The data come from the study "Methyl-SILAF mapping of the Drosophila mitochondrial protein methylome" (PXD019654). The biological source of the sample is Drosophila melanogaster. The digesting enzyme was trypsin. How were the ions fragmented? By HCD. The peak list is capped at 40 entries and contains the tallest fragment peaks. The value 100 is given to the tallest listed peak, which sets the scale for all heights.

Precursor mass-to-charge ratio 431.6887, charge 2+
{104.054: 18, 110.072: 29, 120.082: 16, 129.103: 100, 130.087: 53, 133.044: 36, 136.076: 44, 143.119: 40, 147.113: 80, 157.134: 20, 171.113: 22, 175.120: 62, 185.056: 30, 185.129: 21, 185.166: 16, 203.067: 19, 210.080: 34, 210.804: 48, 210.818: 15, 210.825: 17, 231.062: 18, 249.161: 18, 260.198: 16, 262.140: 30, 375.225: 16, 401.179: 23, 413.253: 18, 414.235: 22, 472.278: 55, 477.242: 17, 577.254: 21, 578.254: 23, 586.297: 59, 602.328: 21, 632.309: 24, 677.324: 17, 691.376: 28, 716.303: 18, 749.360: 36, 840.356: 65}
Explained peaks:
m/z 147.113: y1 +K
m/z 262.140: y2 +D
m/z 375.225: y3 +L
m/z 472.278: y4 +P
m/z 632.309: y5 +C(cam)
m/z 231.062: b2 +DD
m/z 129.103: y1-H2O
m/z 130.087: y1-NH3
m/z 203.067: a2
m/z 133.044: imm. C(cam)
Candidates: {"DDC(cam)PLDK": "90%"}
Error: +10.4 ppm | Bonds covered: 5 of 6 | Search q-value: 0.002 | Neutral mass: 861.363 Da | Residues whose order the peaks leave open: none